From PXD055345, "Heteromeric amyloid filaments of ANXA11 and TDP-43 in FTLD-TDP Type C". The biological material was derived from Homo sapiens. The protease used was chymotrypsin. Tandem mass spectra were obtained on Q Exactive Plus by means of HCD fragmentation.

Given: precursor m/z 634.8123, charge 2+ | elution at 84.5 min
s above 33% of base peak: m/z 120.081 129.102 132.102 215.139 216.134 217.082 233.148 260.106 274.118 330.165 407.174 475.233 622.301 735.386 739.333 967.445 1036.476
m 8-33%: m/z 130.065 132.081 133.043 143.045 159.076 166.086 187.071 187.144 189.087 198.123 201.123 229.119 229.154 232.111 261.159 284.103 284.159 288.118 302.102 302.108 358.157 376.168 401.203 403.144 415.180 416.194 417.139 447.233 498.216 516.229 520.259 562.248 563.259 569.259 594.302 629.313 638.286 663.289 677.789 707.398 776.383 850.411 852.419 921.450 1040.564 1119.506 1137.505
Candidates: {"SKC[Carbamidomethyl]VFLDADTL": 0.99}
Mods: carbamidomethylation on C3
Molecular formula: C55H89N13O19S
Precursor mass error: -1.4 ppm
Matched intensity: 65%
Bond coverage: 9 of 10
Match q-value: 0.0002
Protein's organism: Homo sapiens
Measured neutral mass: 1267.610 Da
Identified fragments: y1 = 132.10, y2 = 233.15, b2 = 216.13, b3 = 376.17, b4 = 475.23, b5 = 622.30, b6 = 735.39, b7 = 850.41, b8 = 921.45, b9 = 1036.48, y2-H2O = 215.14, y3-H2O = 330.17, y4-H2O = 401.20, y5-H2O = 516.23, y6-H2O = 629.31, y7-H2O = 776.38, b2-H2O = 198.12, b3-H2O = 358.16, b10-H2O = 1119.51, a5 = 594.30, int. DA-CO = 159.08, int. DA = 187.07, int. DT-CO = 189.09, int. LD-CO = 201.12, int. DT = 217.08, int. LD = 229.12, int. C[Carbamidomethyl]V-CO = 232.11, int. C[Carbamidomethyl]V = 260.11, int. FL = 261.16, int. ADT = 288.12, int. DADT = 403.14, int. C[Carbamidomethyl]VF = 407.17, int. LDAD = 415.18, int. C[Carbamidomethyl]VFL = 520.26, F immonium = 120.08, C(cam) immonium = 133.04